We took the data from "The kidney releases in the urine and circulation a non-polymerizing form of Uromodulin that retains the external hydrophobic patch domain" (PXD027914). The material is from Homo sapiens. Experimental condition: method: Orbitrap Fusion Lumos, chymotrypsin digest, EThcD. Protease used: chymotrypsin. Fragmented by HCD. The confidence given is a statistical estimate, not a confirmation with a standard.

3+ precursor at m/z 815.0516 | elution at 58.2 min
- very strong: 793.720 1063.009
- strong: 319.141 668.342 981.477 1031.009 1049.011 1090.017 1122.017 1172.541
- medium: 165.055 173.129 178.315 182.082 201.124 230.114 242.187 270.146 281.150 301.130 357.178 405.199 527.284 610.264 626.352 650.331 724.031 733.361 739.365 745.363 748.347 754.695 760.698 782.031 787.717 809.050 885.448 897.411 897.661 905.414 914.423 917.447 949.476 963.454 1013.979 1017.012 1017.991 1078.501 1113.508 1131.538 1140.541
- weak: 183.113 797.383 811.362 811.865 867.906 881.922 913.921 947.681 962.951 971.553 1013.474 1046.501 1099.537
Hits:
* VTSETVVRVPM(ox)MSREDQYHY | about even, 50%
* VTSETVVRVPMM(ox)SREDQYHY | about even, 45%
Source protein: Plasma serine protease inhibitor (SERPINA5, P05154) | Location: 225-244 | Neutral mass: 2442.133 Da
Assignments, assuming the first:
a_2: 173.13
y_1: 182.08
b_2-H2O: 183.11
b_2: 201.12
b_3-H2O: 270.15
y_2-H2O: 301.13
y_2: 319.14
y_4: 610.26
y_18 3+: 748.35
y_19 3+: 782.03
parent-CH4SO 3+: 793.72
parent-H2O 3+: 809.05
y_14-CH4SO 2+: 881.92
y_14-NH3 2+: 905.41
y_14 2+: 913.92
y_14 2+ isotope: 914.42
b_16 2+: 917.45
y_15 2+: 963.45
b_9: 971.55
b_17 2+: 981.48
y_16 2+: 1013.98
y_17-CH4SO 2+: 1046.50
b_18 2+: 1063.01
y_17 2+: 1078.50
y_18-CH4SO 2+: 1090.02
y_18-NH3 2+: 1113.51
y_18 2+: 1122.02
b_19 2+: 1131.54
y_19-CH4SO 2+: 1140.54
y_19 2+: 1172.54